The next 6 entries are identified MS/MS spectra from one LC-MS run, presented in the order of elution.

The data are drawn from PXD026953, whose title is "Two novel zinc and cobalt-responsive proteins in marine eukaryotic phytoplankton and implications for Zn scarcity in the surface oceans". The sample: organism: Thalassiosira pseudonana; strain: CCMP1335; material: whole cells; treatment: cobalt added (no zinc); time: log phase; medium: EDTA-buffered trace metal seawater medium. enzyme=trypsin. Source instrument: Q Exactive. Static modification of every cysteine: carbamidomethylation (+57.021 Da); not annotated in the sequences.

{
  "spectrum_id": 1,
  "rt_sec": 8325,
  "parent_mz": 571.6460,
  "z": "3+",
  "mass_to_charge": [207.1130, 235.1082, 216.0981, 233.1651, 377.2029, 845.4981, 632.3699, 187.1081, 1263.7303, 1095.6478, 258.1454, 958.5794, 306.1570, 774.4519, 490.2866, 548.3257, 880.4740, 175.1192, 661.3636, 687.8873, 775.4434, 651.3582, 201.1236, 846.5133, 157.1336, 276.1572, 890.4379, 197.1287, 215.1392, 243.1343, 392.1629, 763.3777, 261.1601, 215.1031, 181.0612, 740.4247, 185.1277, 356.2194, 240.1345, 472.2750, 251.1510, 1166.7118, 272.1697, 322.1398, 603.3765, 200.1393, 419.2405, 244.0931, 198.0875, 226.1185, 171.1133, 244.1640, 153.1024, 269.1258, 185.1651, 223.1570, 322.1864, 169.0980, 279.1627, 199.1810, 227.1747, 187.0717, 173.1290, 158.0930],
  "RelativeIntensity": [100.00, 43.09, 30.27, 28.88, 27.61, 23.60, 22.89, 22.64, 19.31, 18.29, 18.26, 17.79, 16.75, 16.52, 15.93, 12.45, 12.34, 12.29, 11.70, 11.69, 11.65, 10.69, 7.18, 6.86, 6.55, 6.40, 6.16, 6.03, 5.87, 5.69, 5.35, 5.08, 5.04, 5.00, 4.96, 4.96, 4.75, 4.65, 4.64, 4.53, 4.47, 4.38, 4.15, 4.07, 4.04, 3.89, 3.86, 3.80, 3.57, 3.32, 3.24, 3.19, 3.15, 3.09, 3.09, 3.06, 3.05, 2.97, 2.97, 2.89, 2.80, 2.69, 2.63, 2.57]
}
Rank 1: YASQPAHIELILTEK
Match confidence: confident
Next best: none
Fragment annotation: y2 = 276.1572; y3 = 377.2029; y4 = 490.2866; y5 = 603.3765; y7 = 845.4981; y8 = 958.5794; y9 = 1095.6478; y9^2 = 548.3257; y11 = 1263.7303; y11^2 = 632.3699; y14^2 = 775.4434; b2 = 235.1082; b3 = 322.1398; y2-H2O = 258.1454; y4-H2O = 472.2750; y12-NH3^2 = 687.8873; a2 = 207.1130; internal PA = 169.0980; internal LT-H2O = 197.1287; internal SQ-H2O = 198.0875; internal LI-CO = 199.1810; internal LT = 215.1392; internal SQ = 216.0981; internal HI-CO = 223.1570; internal QP = 226.1185; internal LI = 227.1747; internal IE = 243.1343; internal HI = 251.1510; internal PAH = 306.1570; internal AHI = 322.1864; internal IEL = 356.2194; internal PAHI = 419.2405; internal PAHIEL = 661.3636

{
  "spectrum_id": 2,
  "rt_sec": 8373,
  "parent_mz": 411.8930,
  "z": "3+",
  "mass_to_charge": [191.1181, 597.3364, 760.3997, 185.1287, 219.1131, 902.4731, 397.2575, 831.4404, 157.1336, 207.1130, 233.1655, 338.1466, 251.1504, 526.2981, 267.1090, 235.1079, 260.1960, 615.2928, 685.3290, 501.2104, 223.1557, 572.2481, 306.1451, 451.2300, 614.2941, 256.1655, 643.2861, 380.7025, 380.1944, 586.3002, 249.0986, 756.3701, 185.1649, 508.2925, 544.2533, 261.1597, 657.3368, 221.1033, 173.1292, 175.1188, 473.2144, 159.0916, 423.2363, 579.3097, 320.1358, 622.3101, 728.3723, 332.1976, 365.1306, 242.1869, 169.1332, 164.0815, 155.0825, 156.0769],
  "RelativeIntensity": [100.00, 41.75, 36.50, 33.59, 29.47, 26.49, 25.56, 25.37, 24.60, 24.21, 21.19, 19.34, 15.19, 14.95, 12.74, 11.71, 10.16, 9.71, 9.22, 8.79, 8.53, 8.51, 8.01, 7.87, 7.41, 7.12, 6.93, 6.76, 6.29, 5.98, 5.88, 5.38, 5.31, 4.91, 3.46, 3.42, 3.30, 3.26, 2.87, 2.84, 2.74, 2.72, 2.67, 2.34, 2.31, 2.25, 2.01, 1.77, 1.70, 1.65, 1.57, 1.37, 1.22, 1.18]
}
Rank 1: AFIAAYAEHLK
Match confidence: confident
Next best: none
Fragment annotation: y2 = 260.1960; y3 = 397.2575; y4 = 526.2981; y5 = 597.3364; y6 = 760.3997; y6^2 = 380.7025; y7 = 831.4404; y8 = 902.4731; b2 = 219.1131; b3 = 332.1976; y2-H2O = 242.1869; y4-H2O = 508.2925; a2 = 191.1181; internal IA-CO = 157.1336; internal IA = 185.1287; internal AY-CO = 207.1130; internal HL-CO = 223.1557; internal FI-CO = 233.1655; internal AY = 235.1079; internal EH-H2O = 249.0986; internal HL = 251.1504; internal IAA = 256.1655; internal FI = 261.1597; internal EH = 267.1090; internal AAY = 306.1451; internal AEH-H2O = 320.1358; internal AEH = 338.1466; internal EHL = 380.1944; internal AEHL = 451.2300; internal YAEH = 501.2104

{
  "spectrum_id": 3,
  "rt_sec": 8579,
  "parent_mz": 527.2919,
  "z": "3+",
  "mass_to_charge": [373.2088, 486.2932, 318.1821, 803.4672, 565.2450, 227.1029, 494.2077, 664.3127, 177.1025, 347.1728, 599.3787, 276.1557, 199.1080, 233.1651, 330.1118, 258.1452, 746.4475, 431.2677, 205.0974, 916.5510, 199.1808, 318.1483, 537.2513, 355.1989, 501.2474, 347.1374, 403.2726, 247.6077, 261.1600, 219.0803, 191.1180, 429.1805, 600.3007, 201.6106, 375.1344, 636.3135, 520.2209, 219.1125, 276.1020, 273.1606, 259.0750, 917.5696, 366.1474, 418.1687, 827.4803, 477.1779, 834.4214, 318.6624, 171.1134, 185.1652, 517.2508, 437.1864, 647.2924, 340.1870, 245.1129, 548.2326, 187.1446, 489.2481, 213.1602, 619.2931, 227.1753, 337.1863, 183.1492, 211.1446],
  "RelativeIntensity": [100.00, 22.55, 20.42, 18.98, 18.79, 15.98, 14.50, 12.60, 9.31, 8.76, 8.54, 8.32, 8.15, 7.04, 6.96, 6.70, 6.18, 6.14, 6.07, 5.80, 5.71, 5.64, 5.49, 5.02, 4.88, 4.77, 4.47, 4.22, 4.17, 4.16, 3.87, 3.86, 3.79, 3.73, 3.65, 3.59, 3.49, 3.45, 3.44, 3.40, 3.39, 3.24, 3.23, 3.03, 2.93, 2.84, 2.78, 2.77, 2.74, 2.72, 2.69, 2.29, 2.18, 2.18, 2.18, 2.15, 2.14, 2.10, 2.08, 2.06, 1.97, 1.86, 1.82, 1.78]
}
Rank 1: FAQM[Oxidation]AVLGFIIPEK
Match confidence: confident
Next best: none
Fragment annotation: y2 = 276.1557; y3 = 373.2088; y4 = 486.2932; y5 = 599.3787; y6 = 746.4475; y7 = 803.4672; y8 = 916.5510; b2 = 219.1125; b3 = 347.1728; b4 = 494.2077; b5 = 565.2450; b6 = 664.3127; b8 = 834.4214; y2-H2O = 258.1452; y3-H2O = 355.1989; b4-NH3 = 477.1779; b5-CH4SO = 501.2474; b6-NH3 = 647.2924; a2 = 191.1180; a5 = 537.2513; internal AV = 171.1134; internal GF-CO = 177.1025; internal IP-CO = 183.1492; internal VL-CO = 185.1652; internal PE-CO = 199.1080; internal II-CO = 199.1808; internal GF = 205.0974; internal IP = 211.1446; internal VL = 213.1602; internal M[Oxidation]A = 219.0803; internal PE = 227.1029; internal II = 227.1753; internal FI-CO = 233.1651; internal FI = 261.1600; internal QM[Oxidation] = 276.1020; internal M[Oxidation]AV = 318.1483; internal LGF = 318.1821; internal IPE = 340.1870; internal AQM[Oxidation] = 347.1374; internal LGFI = 431.2677

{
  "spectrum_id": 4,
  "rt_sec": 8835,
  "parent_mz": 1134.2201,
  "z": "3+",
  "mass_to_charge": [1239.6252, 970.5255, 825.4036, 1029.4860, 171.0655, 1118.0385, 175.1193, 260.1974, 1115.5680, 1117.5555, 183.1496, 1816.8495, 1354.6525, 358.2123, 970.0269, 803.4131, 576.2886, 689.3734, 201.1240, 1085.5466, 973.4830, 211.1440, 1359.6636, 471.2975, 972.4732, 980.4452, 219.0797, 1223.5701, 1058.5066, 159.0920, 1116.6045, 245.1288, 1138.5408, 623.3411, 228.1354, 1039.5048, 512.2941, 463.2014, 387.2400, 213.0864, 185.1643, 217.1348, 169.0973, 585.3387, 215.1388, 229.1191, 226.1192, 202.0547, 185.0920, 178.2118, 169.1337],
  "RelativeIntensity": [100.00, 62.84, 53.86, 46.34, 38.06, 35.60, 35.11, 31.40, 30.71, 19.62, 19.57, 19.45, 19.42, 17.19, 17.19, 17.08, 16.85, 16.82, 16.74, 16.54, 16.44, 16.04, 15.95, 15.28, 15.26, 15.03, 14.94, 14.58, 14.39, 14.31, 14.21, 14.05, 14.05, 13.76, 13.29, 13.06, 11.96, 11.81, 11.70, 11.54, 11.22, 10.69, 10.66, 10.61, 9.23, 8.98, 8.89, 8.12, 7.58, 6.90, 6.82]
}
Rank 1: AM[Oxidation]PFLINPANTDGLIGSNGFDPLGFSDTFDIK
Match confidence: probable
Next best: none
Fragment annotation: y2 = 260.1974; y5 = 623.3411; y7 = 825.4036; y8 = 972.4732; y9 = 1029.4860; y11 = 1239.6252; y12 = 1354.6525; y17 = 1816.8495; b2 = 219.0797; b4 = 463.2014; b5 = 576.2886; b6 = 689.3734; b7 = 803.4131; b10 = 1085.5466; internal PFL = 358.2123; internal PFLI = 471.2975; internal PFLIN = 585.3387; y8 M+1 = 973.4830

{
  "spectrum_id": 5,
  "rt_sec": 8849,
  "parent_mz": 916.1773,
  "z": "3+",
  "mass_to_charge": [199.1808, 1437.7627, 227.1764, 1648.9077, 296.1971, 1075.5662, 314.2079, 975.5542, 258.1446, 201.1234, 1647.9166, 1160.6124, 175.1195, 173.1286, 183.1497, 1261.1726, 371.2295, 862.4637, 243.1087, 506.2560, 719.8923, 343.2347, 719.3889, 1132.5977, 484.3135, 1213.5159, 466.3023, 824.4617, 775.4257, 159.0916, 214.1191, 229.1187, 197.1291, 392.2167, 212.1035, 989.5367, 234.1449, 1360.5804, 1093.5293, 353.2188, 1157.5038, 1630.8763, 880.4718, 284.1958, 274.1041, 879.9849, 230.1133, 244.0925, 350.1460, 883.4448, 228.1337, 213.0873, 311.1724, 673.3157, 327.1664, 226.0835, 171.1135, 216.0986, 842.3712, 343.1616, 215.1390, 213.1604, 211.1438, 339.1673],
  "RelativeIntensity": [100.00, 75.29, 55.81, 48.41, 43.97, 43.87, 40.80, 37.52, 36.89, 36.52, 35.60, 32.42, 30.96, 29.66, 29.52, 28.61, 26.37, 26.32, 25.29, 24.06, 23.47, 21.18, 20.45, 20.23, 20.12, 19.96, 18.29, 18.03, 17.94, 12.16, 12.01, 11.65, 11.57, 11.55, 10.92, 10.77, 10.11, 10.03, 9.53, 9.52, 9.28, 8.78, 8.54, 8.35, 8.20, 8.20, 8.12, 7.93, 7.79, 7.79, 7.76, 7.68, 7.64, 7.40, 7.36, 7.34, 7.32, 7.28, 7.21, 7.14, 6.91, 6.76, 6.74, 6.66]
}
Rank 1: IISLGIGDTTQPIPDHILSGLVNSASK
Match confidence: probable
Next best: none
Fragment annotation: y2 = 234.1449; y4 = 392.2167; y5 = 506.2560; y8 = 775.4257; y9 = 862.4637; y10 = 975.5542; y14 = 1437.7627; y14^2 = 719.3889; y16 = 1647.9166; y16^2 = 824.4617; y19^2 = 989.5367; y21^2 = 1075.5662; y23^2 = 1160.6124; b2 = 227.1764; b3 = 314.2079; b5 = 484.3135; y16-NH3 = 1630.8763; y17-NH3^2 = 879.9849; b3-H2O = 296.1971; b5-H2O = 466.3023; a2 = 199.1808; internal LG = 171.1135; internal IS-CO = 173.1286; internal PI-CO = 183.1497; internal IS = 201.1234; internal PI = 211.1438; internal TQ-H2O = 212.1035; internal PD = 213.0873; internal LV = 213.1604; internal VN = 214.1191; internal GIG = 228.1337; internal TQ = 230.1133; internal SLG = 258.1446; internal GDT = 274.1041; internal LGI = 284.1958; internal TQP = 327.1664; internal GIGD = 343.1616; internal PDH = 350.1460; internal ISLG = 371.2295; y14^2 M+1 = 719.8923; y16 M+1 = 1648.9077

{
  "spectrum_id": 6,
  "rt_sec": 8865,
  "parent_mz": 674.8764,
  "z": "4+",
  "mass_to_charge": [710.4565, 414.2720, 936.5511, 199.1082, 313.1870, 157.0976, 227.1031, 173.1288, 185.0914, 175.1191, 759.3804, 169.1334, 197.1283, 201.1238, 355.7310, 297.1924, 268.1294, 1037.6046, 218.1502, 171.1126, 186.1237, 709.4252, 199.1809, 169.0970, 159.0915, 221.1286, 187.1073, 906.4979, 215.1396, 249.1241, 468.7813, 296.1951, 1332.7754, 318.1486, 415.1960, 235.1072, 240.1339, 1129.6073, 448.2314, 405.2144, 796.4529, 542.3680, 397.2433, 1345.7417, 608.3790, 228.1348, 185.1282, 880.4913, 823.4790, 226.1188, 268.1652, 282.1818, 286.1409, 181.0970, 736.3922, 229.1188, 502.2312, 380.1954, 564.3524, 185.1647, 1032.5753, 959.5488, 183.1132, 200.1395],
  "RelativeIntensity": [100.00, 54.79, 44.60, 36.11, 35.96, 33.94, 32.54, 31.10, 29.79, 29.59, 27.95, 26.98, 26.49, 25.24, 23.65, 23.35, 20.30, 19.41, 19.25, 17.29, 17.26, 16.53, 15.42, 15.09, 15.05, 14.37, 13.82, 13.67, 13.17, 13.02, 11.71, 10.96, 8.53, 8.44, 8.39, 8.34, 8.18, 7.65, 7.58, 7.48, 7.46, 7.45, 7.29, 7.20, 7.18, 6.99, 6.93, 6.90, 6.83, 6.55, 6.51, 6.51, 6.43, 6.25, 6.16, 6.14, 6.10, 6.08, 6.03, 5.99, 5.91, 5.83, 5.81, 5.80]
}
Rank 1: SPTFSLFGGASPSKPVVTPEPAKPVAK
Match confidence: probable
Next best: none
Fragment annotation: y2 = 218.1502; y4 = 414.2720; y5 = 542.3680; y7 = 710.4565; y7^2 = 355.7310; y9 = 936.5511; y9^2 = 468.7813; y10 = 1037.6046; y13 = 1332.7754; y21^2 = 1032.5753; b2 = 185.0914; b3 = 286.1409; y2-H2O = 200.1395; y2-NH3 = 201.1238; y4-NH3 = 397.2433; b3-H2O = 268.1294; b4-H2O = 415.1960; b5-H2O = 502.2312; a2 = 157.0976; internal PA = 169.0970; internal PV-CO = 169.1334; internal VA = 171.1126; internal PT-H2O = 181.0970; internal PV = 197.1283; internal PT = 199.1082; internal TF-CO = 221.1286; internal PE = 227.1031; internal FS = 235.1072; internal TF = 249.1241; internal PVA = 268.1652; internal PVV = 296.1951; internal PAK = 297.1924; internal PSK = 313.1870; internal SLFG = 405.2144; internal PAKPVA = 564.3524; internal PSKPVV = 608.3790